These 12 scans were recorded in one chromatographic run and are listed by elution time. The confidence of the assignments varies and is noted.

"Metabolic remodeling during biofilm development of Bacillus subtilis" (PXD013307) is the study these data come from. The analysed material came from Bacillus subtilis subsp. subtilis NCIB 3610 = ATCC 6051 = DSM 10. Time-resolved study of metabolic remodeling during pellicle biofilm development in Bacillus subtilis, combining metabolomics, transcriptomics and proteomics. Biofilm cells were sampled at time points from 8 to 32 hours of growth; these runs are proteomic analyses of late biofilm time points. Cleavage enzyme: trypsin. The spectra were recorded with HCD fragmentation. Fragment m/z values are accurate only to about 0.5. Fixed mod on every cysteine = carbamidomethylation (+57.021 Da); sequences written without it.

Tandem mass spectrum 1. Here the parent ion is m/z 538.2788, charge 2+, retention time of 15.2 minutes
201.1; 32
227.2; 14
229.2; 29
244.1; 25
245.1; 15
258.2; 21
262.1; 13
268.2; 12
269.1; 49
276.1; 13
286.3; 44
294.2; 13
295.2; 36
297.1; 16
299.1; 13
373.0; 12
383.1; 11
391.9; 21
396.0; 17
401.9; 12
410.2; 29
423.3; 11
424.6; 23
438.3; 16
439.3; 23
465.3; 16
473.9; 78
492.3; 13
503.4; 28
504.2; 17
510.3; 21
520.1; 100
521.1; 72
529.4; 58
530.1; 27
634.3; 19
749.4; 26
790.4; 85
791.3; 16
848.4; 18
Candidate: ERPSSISGSR
Certainty: strong, 90%
Could also be: none close
PTMs: none; Chemical formula: C42H74N16O17; Bond coverage: 4 of 9; Observed mass: 1074.543 Da
Marked peaks: y2-H2O (244.1); a2 (258.2); y2 (262.1); b2-H2O (268.2); b2-NH3 (269.1); b2 (286.3); b3 (383.1); y8++ (396.0); y9++ (473.9); precursor-H2O++ (529.4); y8 (790.4); y8 13C (791.3)

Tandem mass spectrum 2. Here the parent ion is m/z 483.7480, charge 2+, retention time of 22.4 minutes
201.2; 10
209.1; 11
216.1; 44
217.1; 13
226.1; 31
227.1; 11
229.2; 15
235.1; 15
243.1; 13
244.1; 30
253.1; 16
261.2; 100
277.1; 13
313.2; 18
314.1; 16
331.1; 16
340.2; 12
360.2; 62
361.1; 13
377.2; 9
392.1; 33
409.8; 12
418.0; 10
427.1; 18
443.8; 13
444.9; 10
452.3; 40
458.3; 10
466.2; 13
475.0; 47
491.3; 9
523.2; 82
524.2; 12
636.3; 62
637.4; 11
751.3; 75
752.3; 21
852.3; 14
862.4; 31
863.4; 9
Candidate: NTDLYVNK
Certainty: very strong, 99%
Could also be: none close
PTMs: none; Chemical formula: C42H67N11O15; Bond coverage: 6 of 7; Observed mass: 965.481 Da
Marked peaks: b2 (216.1); y2-H2O (243.1); y2-NH3 (244.1); y2 (261.2); b3 (331.1); y3 (360.2); y3 13C (361.1); b4-NH3 (427.1); precursor-H2O++ (475.0); y4 (523.2); y4 13C (524.2); y5 (636.3); y5 13C (637.4); y6 (751.3); y6 13C (752.3); y7 (852.3)

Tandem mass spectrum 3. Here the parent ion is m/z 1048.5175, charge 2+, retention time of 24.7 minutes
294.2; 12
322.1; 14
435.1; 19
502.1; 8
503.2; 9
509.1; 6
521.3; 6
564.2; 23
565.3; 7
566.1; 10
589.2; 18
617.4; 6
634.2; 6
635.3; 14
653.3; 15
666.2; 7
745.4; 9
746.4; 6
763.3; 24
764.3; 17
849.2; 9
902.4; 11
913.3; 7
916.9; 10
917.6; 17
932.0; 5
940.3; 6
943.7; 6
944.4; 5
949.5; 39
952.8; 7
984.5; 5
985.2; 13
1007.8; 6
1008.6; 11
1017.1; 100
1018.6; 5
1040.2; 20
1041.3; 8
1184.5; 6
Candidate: KAPSHLEPAHDFISGSQM(ox)K
Certainty: very strong, 99%
Could also be: none close
PTMs: oxidation on M18; Chemical formula: C91H142N26O29S; Bond coverage: 9 of 18; Observed mass: 2095.020 Da
Marked peaks: y2 (294.2); b5-H2O (503.2); y4 (509.1); b5 (521.3); y5 (566.1); b6 (634.2); y6 (653.3); b7-H2O (745.4); b7 (763.3); y8 (913.3); y18++ (984.5); precursor-NH3++ (1040.2)

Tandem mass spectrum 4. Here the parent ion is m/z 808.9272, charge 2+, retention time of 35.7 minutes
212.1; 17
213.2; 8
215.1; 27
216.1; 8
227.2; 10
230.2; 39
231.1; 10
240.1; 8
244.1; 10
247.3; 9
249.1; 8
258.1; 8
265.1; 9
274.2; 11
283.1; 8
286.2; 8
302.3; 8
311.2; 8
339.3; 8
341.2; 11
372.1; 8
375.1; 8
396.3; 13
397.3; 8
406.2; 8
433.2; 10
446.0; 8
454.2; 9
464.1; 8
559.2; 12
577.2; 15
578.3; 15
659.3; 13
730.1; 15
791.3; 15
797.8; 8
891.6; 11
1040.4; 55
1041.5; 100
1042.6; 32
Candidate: IATKYPNVASSYFR
Certainty: strong, 90%
Could also be: none close
PTMs: none; Chemical formula: C75H113N19O21; Bond coverage: 4 of 13; Observed mass: 1615.840 Da
Marked peaks: a3 (258.1); b3 (286.2); b4-H2O (396.3); y7-H2O++ (406.2); b5-H2O (559.2); b5 (577.2); y5 (659.3); y6 (730.1); y9 (1040.4)

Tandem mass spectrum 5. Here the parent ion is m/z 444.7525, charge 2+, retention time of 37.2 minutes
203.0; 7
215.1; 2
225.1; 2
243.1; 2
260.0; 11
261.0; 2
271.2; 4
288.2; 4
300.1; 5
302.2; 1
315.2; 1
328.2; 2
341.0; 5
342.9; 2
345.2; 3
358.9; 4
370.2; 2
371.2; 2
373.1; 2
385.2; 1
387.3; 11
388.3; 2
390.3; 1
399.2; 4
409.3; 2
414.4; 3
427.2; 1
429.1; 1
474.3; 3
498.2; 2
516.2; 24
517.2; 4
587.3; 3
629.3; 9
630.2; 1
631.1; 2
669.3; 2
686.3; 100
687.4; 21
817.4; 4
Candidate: AMGLEVIR
Certainty: very strong, 99%
Could also be: none close
PTMs: none; Chemical formula: C38H69N11O11S; Bond coverage: 6 of 7; Observed mass: 887.490 Da
Marked peaks: b2 (203.0); b3 (260.0); y2-NH3 (271.2); y2 (288.2); a4 (345.2); y3 (387.3); y3 13C (388.3); y7++ (409.3); y4 (516.2); y4 13C (517.2); y5 (629.3); y5 13C (630.2); y6 (686.3); y6 13C (687.4); y7 (817.4)

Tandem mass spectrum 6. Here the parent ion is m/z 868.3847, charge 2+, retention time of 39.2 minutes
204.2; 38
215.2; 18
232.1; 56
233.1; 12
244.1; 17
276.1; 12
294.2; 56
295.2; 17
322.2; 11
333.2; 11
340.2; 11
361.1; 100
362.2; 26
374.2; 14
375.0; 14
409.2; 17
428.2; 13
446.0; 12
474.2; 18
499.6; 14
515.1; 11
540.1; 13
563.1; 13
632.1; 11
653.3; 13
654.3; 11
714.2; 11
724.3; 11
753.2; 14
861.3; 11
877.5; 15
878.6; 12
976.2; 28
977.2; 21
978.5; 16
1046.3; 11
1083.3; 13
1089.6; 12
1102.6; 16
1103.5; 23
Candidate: CAELCGPSHALMDFK
Certainty: very strong, 99%
Could also be: none close
PTMs: only the fixed ones; Chemical formula: C73H114N20O23S3; Bond coverage: 10 of 14; Observed mass: 1734.755 Da
Marked peaks: a2 (204.2); b2 (232.1); y2-H2O (276.1); y2 (294.2); a3 (333.2); b3 (361.1); b3 13C (362.2); y3 (409.2); b4 (474.2); y4 (540.1); y5 (653.3); y6 (724.3); y7 (861.3); b10 (1083.3); y10 (1102.6)

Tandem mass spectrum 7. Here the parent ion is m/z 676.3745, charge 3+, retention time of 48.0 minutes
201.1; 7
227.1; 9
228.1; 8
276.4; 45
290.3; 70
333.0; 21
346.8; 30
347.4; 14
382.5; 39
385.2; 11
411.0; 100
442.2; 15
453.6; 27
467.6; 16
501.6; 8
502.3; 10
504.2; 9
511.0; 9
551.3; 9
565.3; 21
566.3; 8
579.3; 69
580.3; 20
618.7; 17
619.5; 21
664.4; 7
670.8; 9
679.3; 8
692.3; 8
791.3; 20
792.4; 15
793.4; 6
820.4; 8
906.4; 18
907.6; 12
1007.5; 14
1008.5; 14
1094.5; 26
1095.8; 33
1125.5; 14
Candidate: RIDGHLAGLSTDLINIYR
Certainty: very strong, 99%
Could also be: none close
PTMs: none; Chemical formula: C89H147N27O27; Bond coverage: 11 of 17; Observed mass: 2026.102 Da
Marked peaks: b5++ (290.3); b6++ (346.8); b7++ (382.5); b3 (385.2); b8++ (411.0); b4 (442.2); b9++ (467.6); y8++ (504.2); b10++ (511.0); a5 (551.3); y4 (565.3); y4 13C (566.3); b5 (579.3); b5 13C (580.3); b12++ (618.7); a6 (664.4); b6 (692.3); y6 (791.3); b8 (820.4); y7 (906.4); y7 13C (907.6); y8 (1007.5); y9 (1094.5)

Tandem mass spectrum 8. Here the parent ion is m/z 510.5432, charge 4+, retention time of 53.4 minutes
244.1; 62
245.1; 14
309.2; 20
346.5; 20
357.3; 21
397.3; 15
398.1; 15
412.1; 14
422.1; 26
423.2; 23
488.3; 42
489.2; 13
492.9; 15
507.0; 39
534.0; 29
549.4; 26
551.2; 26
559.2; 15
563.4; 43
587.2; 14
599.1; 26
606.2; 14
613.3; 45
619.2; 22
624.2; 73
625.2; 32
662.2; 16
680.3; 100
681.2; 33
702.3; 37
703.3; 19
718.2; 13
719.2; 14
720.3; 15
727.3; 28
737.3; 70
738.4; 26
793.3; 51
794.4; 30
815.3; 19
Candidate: KAETEKPDLIVLDVMLPK
Certainty: very strong, 99%
Could also be: none close
PTMs: none; Chemical formula: C92H159N21O28S; Bond coverage: 9 of 17; Observed mass: 2038.144 Da
Marked peaks: y2 (244.1); y3 (357.3); b4-H2O (412.1); y4 (488.3); y4 13C (489.2); b9++ (507.0); b5 (559.2); b10++ (563.4); y5 (587.2); b11++ (613.3); y6 (702.3); y6 13C (703.3); b13++ (727.3); y7 (815.3)

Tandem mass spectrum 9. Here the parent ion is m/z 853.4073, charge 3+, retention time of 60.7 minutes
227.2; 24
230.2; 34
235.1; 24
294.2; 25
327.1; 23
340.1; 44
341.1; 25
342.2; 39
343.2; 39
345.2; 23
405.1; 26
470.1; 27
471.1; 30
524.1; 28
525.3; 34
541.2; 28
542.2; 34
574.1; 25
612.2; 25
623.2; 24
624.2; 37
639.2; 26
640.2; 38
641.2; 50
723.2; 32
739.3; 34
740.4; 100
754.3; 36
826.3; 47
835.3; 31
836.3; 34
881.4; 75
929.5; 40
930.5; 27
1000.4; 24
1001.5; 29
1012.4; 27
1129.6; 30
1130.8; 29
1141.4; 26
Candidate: TNGVEFLGEPNQMEWGTFVQFK
Certainty: weak, 60%
Could also be: none of these [weak, 40%]
Observed mass: 2557.200 Da
Marked peaks: y2 (294.2); y7 (826.3); b9-H2O (929.5); y8 (1012.4); y9 (1141.4)

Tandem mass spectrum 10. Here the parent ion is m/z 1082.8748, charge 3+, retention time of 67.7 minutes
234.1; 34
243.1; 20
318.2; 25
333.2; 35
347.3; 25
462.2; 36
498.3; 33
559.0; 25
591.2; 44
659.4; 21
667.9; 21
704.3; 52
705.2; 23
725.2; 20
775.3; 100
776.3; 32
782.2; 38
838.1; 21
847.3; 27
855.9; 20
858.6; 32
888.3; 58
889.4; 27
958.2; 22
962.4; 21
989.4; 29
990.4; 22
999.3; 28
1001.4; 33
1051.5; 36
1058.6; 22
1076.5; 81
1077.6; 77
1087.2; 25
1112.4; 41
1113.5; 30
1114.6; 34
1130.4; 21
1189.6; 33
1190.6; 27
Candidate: DEHIEEYTIPFSNVIESEIALDNQIISK
Certainty: weak, 60%
Could also be: none of these [weak, 40%]
Observed mass: 3245.603 Da
Marked peaks: y2 (234.1); y3 (347.3); a6 (725.2); b14++ (838.1); a8 (989.4); b8-H2O (999.3); y9 (1001.4); b9-H2O (1112.4); b9-H2O 13C (1113.5); y10 (1114.6); b9 (1130.4)

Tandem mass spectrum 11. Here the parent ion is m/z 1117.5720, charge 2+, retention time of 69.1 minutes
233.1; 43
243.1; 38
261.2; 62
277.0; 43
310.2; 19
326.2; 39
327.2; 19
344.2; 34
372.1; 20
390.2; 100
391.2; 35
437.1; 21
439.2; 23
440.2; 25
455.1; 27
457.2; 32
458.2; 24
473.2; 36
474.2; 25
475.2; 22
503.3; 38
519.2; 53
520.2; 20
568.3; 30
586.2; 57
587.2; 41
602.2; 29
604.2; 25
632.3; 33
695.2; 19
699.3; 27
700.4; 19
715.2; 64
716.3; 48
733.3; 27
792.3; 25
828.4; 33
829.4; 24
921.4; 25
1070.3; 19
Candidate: LFELETIPGSLIECIAEGDK
Certainty: strong, 90%
Could also be: none close
PTMs: only the fixed ones; Chemical formula: C99H160N22O34S; Bond coverage: 7 of 19; Observed mass: 2233.129 Da
Marked peaks: a2 (233.1); b2-H2O (243.1); b2 (261.2); b3-H2O (372.1); b3 (390.2); b3 13C (391.2); b4 (503.3); y5 (519.2); y5 13C (520.2); y6 or b5 (632.3); b6 (733.3); y7 (792.3); b7-H2O (828.4); y8 (921.4)

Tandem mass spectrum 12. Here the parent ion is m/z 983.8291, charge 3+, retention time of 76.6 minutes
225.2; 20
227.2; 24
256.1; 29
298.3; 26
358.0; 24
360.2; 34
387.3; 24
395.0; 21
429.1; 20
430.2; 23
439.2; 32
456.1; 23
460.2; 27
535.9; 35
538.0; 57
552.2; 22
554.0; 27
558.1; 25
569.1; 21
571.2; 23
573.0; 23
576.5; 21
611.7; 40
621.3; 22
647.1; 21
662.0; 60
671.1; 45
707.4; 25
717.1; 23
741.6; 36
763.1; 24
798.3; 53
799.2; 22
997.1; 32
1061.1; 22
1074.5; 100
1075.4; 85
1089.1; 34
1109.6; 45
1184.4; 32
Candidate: LADELEPDIILMDLYMPEMSGLEAIK
Certainty: strong, 90%
Could also be: none close
PTMs: none; Chemical formula: C131H213N27O43S3; Bond coverage: 6 of 25; Observed mass: 2948.465 Da
Marked peaks: b4 (429.1); y4 (460.2); y10++ (538.0); b6 (671.1); y13++ (741.6); y10 (1074.5); y10 13C (1075.4); b10 (1109.6)